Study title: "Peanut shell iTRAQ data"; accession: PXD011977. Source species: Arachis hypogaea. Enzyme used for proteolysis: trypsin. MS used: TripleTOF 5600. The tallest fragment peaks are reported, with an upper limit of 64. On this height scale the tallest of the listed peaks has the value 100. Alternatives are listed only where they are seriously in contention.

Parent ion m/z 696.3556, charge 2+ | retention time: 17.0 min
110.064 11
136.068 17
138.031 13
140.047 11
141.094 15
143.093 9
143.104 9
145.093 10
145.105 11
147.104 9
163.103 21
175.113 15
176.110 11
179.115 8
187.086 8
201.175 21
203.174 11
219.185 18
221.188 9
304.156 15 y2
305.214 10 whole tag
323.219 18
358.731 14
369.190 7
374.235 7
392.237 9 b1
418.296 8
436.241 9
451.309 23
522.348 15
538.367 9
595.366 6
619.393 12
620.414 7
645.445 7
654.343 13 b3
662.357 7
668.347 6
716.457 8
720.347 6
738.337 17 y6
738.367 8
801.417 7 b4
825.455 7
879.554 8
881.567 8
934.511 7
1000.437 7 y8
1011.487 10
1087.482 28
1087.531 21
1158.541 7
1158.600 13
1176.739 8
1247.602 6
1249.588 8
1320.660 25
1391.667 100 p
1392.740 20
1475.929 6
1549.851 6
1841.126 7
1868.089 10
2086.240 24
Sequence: [iTRAQ8plex]-SFDFASEER - very likely
Chemical formula: C54[13C]7H90N15[15N]O21
Theoretical neutral mass: 1390.6672 Da
Cleavages seen: 4 of 8
Neutral mass: 1390.697 Da